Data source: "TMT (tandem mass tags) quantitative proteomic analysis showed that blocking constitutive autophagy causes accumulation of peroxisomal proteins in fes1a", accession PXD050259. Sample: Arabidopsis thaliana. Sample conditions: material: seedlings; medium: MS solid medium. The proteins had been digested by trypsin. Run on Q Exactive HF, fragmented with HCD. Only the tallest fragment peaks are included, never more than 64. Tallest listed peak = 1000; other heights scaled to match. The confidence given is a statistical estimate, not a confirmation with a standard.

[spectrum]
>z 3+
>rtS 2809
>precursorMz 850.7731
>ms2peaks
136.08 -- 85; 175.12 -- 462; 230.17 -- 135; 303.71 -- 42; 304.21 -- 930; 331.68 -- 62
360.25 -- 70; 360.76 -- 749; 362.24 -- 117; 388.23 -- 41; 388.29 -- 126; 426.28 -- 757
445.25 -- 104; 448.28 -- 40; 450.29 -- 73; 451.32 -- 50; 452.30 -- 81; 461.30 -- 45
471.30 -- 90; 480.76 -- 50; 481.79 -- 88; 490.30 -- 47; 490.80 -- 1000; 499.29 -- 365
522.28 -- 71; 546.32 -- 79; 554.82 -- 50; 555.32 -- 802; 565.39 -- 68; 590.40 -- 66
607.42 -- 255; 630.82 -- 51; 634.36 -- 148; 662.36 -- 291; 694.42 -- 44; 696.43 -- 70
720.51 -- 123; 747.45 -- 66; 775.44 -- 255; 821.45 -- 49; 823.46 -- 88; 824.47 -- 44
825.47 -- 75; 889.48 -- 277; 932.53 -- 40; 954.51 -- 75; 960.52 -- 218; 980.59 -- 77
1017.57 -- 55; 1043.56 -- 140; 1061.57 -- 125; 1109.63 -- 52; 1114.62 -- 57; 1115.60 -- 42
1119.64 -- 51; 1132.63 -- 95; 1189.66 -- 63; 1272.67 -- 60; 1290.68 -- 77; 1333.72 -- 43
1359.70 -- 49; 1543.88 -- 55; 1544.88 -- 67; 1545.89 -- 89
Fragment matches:
175.12: y1
607.42: y2
304.21: y2^2+
720.51: y3
360.76: y3^2+
426.28: y4^2+
980.59: y5
490.80: y5^2+
1109.63: y6
555.32: y6^2+
630.82: y7^2+
362.24: b1
499.29: b2
662.36: b3
331.68: b3^2+
775.44: b4
388.23: b4^2+
889.48: b5
445.25: b5^2+
960.52: b6
480.76: b6^2+
1061.57: b7
1290.68: b10
590.40: y2-NH3
481.79: y5-H2O^2+
546.32: y6-H2O^2+
1043.56: b7-H2O
522.28: b7-H2O^2+
1272.67: b10-H2O
471.30: a2
634.36: a3
747.45: a4
136.08: Imm-Y
Sequence: (tmtpro)-GHYLNATAGTC(triox)EEMIK(tmtpro)R (confidence 0.45); (tmtpro)-GHYLNATAGTC(triox)EEMLK(tmtpro)R (confidence 0.45)
I/L variants: identical fragment masses.